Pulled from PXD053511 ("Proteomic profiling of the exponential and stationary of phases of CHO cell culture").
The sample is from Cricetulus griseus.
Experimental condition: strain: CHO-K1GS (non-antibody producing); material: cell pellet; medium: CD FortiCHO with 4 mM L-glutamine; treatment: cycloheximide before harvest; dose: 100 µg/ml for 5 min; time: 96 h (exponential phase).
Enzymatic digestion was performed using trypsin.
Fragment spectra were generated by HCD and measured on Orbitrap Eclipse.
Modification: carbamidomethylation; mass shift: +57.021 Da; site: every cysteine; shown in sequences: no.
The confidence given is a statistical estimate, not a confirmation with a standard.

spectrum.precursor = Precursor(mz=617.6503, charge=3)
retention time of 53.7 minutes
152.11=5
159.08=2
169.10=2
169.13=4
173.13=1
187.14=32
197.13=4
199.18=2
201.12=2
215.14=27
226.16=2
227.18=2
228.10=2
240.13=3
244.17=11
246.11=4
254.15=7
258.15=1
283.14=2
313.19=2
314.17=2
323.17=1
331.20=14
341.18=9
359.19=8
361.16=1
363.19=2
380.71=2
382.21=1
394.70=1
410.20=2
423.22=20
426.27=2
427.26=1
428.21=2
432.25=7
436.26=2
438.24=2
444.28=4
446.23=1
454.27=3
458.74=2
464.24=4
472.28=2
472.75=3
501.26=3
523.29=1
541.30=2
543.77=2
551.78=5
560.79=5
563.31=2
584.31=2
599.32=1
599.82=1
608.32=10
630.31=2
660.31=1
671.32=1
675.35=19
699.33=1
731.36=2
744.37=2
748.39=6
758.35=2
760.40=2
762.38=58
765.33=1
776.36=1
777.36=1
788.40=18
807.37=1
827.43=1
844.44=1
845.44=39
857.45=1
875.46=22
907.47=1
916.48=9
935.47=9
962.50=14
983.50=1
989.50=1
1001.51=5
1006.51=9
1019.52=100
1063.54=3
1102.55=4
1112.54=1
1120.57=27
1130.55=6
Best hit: KLGESCLFAPANVTSEK (0.99)
Modifications: only the fixed ones
Chemical formula: C80H131N21O27S
Error: +2.5 ppm
Matched intensity: 23%
Precursor neutral mass: 1849.929 Da
Annotated peaks:
y3+	363.19
y4+	464.24
y5+	563.31
y7+	748.39
y8+	845.44
y8++	423.22
y9+	916.48
y9++	458.74
y10+	1063.54
b5++	258.15
b7+	788.40
b7++	394.70
b8+	935.47
b9+	1006.51
y4-H2O+	446.23
y7-NH3+	731.36
y8-H2O+	827.43
b10-NH3++	543.77
a7+	760.40
a8+	907.47
internal APA	240.13
internal PAN	283.14
internal SCL	361.16
internal PANV	382.21
Further peaks fit a co-eluting peptide: LTGSLSGWTSPK (2+, m/z 617.33): b2+ 215.14, y2+ 244.17, y3+ 331.20, b4+ 359.19, y4+ 432.25, b5+ 472.28, y6+ 675.35, y7+ 762.38, y8+ 875.46, y9+ 962.50, y10+ 1019.52, y11+ 1120.57